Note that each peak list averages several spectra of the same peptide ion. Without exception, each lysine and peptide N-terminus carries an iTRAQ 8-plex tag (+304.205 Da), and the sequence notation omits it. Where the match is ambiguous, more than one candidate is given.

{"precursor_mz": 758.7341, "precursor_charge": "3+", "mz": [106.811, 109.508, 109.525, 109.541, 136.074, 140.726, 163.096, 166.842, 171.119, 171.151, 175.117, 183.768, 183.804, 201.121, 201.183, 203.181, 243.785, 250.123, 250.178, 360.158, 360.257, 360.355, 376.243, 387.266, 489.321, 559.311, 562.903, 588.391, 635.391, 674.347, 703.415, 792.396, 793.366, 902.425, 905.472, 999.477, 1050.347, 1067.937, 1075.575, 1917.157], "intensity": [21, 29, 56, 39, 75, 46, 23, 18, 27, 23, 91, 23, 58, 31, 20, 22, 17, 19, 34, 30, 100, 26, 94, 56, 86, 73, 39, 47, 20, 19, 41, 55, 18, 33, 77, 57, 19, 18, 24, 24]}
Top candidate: AIVN[Deamidated]SDLGVTPNNDGDVIR
Probability correct: 99%
Competing matches: none found
PTMs: deamidation on N4; Formula: C89[13C]7H160N27[15N]O35; Protein: Ribosome-recycling factor, chloroplastic (RRF, Q9M1X0); Protein's organism: Arabidopsis thaliana
Peak annotations: 175.12 (y1) | 201.12 (internal VT) | 376.24 (b1) | 387.27 (y3) | 489.32 (b2) | 559.31 (y5) | 588.39 (b3) | 674.35 (y6) | 703.42 (b4) | 902.43 (y8) | 905.47 (b6) | 999.48 (y9) | 1075.58 (b8)

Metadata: The biological source of the sample is Arabidopsis thaliana. The experiment used HCD for fragmentation.